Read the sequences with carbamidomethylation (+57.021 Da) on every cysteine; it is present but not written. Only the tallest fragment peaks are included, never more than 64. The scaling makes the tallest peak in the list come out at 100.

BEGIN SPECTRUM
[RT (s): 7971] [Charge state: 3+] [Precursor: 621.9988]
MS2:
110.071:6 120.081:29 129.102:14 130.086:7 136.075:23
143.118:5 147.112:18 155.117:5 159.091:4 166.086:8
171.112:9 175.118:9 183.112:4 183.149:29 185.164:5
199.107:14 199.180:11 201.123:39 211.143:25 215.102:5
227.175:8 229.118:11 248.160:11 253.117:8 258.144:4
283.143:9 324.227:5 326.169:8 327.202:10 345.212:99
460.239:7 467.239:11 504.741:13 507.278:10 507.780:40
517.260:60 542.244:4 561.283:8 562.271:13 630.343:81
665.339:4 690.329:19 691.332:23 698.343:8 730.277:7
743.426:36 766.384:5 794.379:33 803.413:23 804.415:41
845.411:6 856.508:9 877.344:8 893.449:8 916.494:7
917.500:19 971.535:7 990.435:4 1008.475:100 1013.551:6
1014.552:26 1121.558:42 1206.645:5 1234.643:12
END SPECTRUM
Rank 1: YFRPTEVDLLLGDPTK [high]
Precursor error: -1.7 ppm
Bonds covered: 12 of 15
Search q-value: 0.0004
Residues the ladder does not order: Y1-R3, P4-T5
Fragment assignments: 120.081 = imm F; 129.102 = y(1)-H2O; 130.086 = y(1)-NH3; 136.075 = imm Y; 143.118 = internal-LG-CO; 147.112 = y(1); 171.112 = internal-LG; 199.107 = internal-PT; 199.180 = internal-LL-CO; 201.123 = internal-EV-CO; 215.102 = internal-VD; 227.175 = internal-LL; 229.118 = internal-EV; 248.160 = y(2); 283.143 = a(2); 327.202 = y(3)-H2O; 345.212 = y(3); 460.239 = y(4); 467.239 = b(3); 504.741 = b(8)++; 517.260 = y(5); 542.244 = internal-PTEVD; 561.283 = b(9)++; 630.343 = y(6); 665.339 = b(5); 743.426 = y(7); 766.384 = a(6); 794.379 = b(6); 856.508 = y(8); 893.449 = b(7); 971.535 = y(9); 1008.475 = b(8); 1121.558 = b(9); 1206.645 = a(10); 1234.643 = b(10)

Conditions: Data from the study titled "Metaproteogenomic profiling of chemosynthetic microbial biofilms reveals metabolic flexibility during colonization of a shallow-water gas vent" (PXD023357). Sample details: organism: microbial mat metagenome (Epsilon- and Gammaproteobacteria); material: filamentous microbial biofilm; setting: shallow-water marine gas vent, about 3 m depth; extract: total protein, Laemmli buffer and urea, in-gel trypsin digest; method: label-free nanoLC-MS/MS, C18, Q Exactive HF, data-dependent acquisition. Digestion of the proteins employed trypsin.